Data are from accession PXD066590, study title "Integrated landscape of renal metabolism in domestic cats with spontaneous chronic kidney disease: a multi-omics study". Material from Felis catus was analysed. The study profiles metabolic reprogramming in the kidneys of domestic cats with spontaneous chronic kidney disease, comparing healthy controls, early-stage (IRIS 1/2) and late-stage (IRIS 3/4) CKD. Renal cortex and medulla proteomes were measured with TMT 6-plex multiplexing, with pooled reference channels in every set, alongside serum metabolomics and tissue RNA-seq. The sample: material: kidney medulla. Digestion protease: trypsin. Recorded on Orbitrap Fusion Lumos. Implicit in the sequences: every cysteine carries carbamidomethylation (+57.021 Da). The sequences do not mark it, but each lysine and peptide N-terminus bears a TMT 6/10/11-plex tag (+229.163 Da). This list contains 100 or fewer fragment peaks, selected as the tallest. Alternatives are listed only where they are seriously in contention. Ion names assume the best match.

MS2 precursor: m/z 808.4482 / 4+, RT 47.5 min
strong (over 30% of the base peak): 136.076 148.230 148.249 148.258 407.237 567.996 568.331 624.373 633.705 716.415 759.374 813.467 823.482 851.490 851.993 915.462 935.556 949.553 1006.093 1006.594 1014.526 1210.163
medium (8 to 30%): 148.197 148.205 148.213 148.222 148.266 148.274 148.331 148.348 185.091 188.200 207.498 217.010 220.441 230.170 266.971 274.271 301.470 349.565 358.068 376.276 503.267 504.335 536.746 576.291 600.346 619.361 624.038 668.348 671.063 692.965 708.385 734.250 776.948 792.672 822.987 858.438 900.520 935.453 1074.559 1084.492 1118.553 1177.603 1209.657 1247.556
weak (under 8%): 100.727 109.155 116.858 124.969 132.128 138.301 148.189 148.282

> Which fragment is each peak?
y1 +K at 376.276 | y2 +Q at 504.335 | y3 +D at 619.361 | y4 +P at 716.415 | y5 +P at 813.467 | y5^2+ at 407.237 | y13^2+ at 858.438 | b9^2+ at 822.987 | b10^2+ +G at 851.490 | b10^3+ at 567.996 | b11^3+ +P at 600.346 | b12^2+ +V at 949.553 | b13^2+ +L at 1006.093 | b13^3+ at 671.063 | b16^2+ +YED at 1209.657 | immonium Y at 136.076 | cleaved tag at 230.170 | b10^3+ 13C at 568.331 | b10^2+ 13C at 851.993 | b13^2+ 13C at 1006.594 | b16^2+ 13C at 1210.163

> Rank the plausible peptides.
KNEKEAAGEGPVLYEDPPDQK
Conf.: 0.99

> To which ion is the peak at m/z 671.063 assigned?
What appears at m/z 671.063 is b13^3+, namely the first 13 residues (KNEKEAAGEGPVL), charge 3+.